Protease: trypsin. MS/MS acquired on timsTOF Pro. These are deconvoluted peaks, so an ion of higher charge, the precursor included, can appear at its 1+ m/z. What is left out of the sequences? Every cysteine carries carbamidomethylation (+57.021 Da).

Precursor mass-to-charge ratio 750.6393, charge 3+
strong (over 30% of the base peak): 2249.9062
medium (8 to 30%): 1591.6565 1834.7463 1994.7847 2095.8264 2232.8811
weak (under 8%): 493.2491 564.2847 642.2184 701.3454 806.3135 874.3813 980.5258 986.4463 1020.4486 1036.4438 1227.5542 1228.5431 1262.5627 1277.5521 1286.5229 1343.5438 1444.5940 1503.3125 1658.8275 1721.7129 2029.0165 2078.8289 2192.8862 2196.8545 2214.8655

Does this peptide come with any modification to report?
Modifications to report: none.

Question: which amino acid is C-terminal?
It is arginine (R).

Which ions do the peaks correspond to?
493.2491 y5, 564.2847 y6, 701.3454 y7, 1286.5229 y11, 1343.5438 y12, 1444.5940 y13, 1591.6565 y14, 1834.7463 y16, 1994.7847 y17, 2095.8264 y18, 2192.8862 y19, 806.3135 b7, 642.2184 b6-NH3, 2249.9062 parent

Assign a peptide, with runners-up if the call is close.
GPTCNEFTGQCHCHAGFGGR
Confidence: confident, 99%

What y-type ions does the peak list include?
y5, y6, y7, y11, y12, y13, y14, y16, y17, y18 and y19.

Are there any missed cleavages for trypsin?
Missed sites: 0.